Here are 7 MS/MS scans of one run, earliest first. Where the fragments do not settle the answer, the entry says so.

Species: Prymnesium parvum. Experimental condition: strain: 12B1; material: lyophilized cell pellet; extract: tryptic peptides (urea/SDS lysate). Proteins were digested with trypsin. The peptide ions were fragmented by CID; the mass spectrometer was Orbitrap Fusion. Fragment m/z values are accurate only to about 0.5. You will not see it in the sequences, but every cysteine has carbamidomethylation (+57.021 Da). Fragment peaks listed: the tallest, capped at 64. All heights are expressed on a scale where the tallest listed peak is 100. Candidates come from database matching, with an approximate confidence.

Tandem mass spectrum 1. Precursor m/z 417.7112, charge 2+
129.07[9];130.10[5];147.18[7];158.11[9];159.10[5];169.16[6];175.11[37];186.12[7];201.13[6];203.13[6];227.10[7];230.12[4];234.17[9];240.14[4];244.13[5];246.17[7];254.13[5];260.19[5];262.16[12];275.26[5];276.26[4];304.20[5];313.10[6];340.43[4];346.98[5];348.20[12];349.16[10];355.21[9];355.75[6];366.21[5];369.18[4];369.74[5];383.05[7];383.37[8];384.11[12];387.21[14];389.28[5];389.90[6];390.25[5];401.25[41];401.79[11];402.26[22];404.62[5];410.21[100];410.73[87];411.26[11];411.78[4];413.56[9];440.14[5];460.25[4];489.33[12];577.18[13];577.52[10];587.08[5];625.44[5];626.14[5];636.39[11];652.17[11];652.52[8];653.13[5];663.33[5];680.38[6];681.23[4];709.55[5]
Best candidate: unassigned
Neutral mass: 833.408 Da

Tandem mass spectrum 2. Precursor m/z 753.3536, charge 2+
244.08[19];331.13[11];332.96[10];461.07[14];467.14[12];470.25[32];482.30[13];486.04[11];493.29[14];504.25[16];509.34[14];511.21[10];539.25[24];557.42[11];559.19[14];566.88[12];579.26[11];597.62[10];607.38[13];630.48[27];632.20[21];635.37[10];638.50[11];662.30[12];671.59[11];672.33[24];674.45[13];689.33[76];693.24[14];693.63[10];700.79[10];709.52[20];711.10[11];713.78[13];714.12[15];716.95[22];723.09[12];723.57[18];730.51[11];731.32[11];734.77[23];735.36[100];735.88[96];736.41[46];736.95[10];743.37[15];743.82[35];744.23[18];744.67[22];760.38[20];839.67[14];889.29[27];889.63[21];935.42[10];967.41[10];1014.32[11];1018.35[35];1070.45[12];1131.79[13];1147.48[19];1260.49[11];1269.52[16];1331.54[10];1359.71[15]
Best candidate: SASLEEEQKEAER
P(correct): 99%
Alternatives: none in contention
Calculated monoisotopic mass: 1504.7005 Da
From protein: Uncharacterized protein (AB1Y20_000155, A0AB34K7B7)
Neutral mass: 1504.693 Da
Stretches of unproven order: S1-A2, E10-E12
Fragment ions: 331.13 [a4], 470.25 [b5-H2O], 504.25 [y4], 632.20 [y5], 674.45 [y11++], 743.37 [y6-NH3], 744.23 [precursor-H2O++], 760.38 [y6], 889.29 [y7], 1018.35 [y8], 1147.48 [y9], 1260.49 [y10], 1331.54 [b12]

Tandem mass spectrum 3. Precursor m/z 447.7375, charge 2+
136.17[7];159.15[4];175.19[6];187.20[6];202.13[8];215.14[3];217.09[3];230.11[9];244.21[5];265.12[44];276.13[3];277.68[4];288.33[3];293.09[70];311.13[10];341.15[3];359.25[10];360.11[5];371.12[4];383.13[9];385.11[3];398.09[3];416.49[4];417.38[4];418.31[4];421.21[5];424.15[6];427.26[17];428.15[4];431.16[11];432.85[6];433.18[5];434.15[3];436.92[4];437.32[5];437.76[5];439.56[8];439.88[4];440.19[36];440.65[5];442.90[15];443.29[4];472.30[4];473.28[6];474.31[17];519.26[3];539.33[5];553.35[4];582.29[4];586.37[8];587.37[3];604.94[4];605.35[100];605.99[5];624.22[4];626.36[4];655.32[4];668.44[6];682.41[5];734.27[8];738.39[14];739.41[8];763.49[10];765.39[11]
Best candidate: no peptide assigned
Neutral mass: 893.460 Da

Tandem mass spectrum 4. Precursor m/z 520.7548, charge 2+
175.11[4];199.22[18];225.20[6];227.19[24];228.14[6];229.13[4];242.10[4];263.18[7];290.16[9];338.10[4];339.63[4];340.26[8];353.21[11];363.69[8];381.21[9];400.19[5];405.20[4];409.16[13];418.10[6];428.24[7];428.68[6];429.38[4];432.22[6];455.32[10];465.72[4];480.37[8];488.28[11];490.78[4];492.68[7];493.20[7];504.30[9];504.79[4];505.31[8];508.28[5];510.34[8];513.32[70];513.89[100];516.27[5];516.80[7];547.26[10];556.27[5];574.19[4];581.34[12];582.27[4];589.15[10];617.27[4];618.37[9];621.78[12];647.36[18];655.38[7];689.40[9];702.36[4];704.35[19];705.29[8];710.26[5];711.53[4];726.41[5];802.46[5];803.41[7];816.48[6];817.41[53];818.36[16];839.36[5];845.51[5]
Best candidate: not identified
Neutral mass: 1039.495 Da

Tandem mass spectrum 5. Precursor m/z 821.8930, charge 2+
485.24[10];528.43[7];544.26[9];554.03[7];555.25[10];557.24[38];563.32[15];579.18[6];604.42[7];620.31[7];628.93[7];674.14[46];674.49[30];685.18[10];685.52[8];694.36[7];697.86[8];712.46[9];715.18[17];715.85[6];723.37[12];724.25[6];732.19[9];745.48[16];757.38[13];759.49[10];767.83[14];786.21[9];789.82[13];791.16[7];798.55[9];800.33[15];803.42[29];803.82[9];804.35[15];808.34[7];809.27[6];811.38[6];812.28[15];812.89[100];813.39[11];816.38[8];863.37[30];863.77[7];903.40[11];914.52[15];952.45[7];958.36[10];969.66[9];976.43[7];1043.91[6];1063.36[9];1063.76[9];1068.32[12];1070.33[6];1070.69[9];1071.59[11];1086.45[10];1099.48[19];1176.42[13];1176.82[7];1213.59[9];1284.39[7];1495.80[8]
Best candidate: WTAANGGAGGDGAPTLAR
P(correct): 85%
Alternatives: none in contention
Calculated monoisotopic mass: 1641.7859 Da
From protein: Uncharacterized protein (AB1Y20_013791, A0AB34IGJ3)
Neutral mass: 1641.771 Da
Stretches of unproven order: W1-A4, G6-A8, G12-A13, P14-R18
Fragment ions: 544.26 [b5], 557.24 [y5], 786.21 [b9], 800.33 [y8], 812.89 [precursor-H2O++], 914.52 [y10], 958.36 [b11], 1068.32 [b13-H2O], 1086.45 [b13], 1099.48 [y13], 1213.59 [y14]

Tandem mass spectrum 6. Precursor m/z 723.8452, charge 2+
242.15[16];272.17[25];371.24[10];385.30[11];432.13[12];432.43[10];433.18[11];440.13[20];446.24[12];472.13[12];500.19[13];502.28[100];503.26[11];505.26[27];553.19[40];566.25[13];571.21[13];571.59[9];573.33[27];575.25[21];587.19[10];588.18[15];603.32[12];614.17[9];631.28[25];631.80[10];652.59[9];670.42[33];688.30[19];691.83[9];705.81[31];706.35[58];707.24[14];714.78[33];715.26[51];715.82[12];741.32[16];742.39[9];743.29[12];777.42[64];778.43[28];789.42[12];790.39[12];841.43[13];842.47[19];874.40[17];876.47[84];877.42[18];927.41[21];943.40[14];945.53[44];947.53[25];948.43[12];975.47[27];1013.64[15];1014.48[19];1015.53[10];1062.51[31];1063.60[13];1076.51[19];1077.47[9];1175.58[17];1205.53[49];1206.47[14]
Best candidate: LQEEGIAMEAEAR
P(correct): 95%
Alternatives: none in contention
Calculated monoisotopic mass: 1445.6820 Da
From protein: Calponin-homology (CH) domain-containing protein (AB1Y20_004954, A0AB34J560)
Neutral mass: 1445.676 Da
Stretches of unproven order: L1-Q2, G5-I6, A10-R13
Fragment ions: 242.15 [b2], 371.24 [b3], 446.24 [y4], 500.19 [b4], 575.25 [y5], 603.32 [y11++], 670.42 [b6], 688.30 [y6-H2O], 706.35 [y6], 707.24 [y6 isotope], 715.26 [precursor-H2O++], 741.32 [b7], 742.39 [b7 isotope], 777.42 [y7], 778.43 [y7 isotope], 947.53 [y9], 948.43 [y9 isotope], 1076.51 [y10], 1077.47 [y10 isotope], 1205.53 [y11], 1206.47 [y11 isotope]

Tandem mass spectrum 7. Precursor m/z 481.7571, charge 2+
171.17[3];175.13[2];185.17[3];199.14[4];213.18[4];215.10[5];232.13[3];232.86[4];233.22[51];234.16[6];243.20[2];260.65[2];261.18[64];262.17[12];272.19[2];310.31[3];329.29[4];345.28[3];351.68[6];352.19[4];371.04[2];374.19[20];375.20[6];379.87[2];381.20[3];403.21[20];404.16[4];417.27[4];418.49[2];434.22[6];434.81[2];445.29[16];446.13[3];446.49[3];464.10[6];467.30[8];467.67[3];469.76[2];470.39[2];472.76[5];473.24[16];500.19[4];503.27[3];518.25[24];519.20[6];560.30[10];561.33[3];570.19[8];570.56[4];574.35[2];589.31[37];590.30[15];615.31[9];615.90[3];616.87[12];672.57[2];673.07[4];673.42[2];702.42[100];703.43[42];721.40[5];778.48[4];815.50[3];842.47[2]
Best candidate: FLLADPMR
P(correct): 95%
Alternatives: none in contention
Calculated monoisotopic mass: 961.5055 Da
From protein: Uncharacterized protein (AB1Y20_015032, A0AB34JZD7)
Neutral mass: 961.500 Da
Stretches of unproven order: P6-M7
Fragment ions: 175.13 [y1], 233.22 [a2], 243.20 [b2-H2O], 261.18 [b2], 374.19 [b3], 375.20 [b3 isotope], 403.21 [y3], 404.16 [y3 isotope], 417.27 [a4], 445.29 [b4], 446.13 [b4 isotope], 500.19 [y4-H2O], 518.25 [y4], 519.20 [y4 isotope], 560.30 [b5], 561.33 [b5 isotope], 589.31 [y5], 590.30 [y5 isotope], 702.42 [y6], 703.43 [y6 isotope], 815.50 [y7]